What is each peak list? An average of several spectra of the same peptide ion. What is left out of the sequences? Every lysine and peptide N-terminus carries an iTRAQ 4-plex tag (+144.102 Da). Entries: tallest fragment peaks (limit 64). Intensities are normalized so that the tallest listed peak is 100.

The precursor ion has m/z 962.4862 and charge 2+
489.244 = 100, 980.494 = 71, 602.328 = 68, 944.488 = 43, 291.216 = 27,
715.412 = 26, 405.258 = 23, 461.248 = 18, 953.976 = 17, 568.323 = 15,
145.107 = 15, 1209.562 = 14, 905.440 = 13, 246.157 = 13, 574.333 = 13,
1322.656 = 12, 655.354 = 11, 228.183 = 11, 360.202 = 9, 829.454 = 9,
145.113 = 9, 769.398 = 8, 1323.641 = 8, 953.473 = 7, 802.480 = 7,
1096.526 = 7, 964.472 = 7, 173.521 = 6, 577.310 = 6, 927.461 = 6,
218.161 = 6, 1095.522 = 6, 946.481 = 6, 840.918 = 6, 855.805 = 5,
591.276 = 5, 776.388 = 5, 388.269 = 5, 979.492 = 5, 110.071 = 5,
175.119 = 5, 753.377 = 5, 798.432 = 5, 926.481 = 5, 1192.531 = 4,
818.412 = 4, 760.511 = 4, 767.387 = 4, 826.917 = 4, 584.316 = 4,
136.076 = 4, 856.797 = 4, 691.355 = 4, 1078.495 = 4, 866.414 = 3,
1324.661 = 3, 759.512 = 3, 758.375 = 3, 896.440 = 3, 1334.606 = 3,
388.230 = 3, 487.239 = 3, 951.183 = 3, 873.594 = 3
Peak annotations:
mz,ion
291.216,y1
405.258,y2
568.323,y3
655.354,y4
769.398,y5
980.494,y7
1095.522,y8
1209.562,y9
1322.656,y10
246.157,b1
360.202,b2
489.244,b3
602.328,b4
715.412,b5
829.454,b6
944.488,b7
388.230,y2-NH3
866.414,y6-NH3
1078.495,y8-NH3
1192.531,y9-NH3
584.316,b4-H2O
926.481,b7-H2O
927.461,b7-NH3
218.161,a1
461.248,a3
574.333,a4
953.976,prec-NH3 2+
136.076,Imm-Y
145.107,whole tag
1096.526,y8 isotope
1323.641,y10 isotope
1324.661,y10 2nd isotope
Suggested sequence: TNEIINDPNNSYNK, probability 99%
Mods: only the fixed ones | Explained intensity: 78% | Bond coverage: 12 of 13 | Residues the ladder does not order: P8-N9

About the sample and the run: Sample from Plasmodium falciparum. Note that fragmentation was by HCD.